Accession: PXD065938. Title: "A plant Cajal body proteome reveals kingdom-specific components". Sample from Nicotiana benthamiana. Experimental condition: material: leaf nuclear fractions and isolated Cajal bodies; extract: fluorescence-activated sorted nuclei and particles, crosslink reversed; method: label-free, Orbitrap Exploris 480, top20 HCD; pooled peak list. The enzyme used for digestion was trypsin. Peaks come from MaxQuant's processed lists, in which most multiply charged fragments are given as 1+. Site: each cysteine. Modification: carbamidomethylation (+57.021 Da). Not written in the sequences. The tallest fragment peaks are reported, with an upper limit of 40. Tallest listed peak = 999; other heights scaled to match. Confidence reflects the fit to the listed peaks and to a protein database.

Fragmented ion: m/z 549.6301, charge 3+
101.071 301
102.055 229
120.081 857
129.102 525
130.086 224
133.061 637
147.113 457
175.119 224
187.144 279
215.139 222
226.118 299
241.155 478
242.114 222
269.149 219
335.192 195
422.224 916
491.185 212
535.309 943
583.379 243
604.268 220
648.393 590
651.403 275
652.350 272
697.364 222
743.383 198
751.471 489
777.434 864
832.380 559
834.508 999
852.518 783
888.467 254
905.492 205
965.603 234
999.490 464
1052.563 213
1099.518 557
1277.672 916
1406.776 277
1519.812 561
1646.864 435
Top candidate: (+26.02)-TNKPQFQEIISSTK
ID confidence: favoured, 80%
Precursor neutral mass: 1645.868 Da
Interpreted peaks: 101.071: imm Q; 102.055: imm E; 120.081: imm F; 129.102: y1-18; 130.086: y1-17; 147.113: y1; 226.118: internal-PQ; 242.114: b2; 335.192: y3; 422.224: y4; 535.309: y5; 648.393: y6; 777.434: y7; 888.467: y8-17; 905.492: y8; 999.490: b8; 1052.563: y9; 1277.672: y11; 1519.812: y13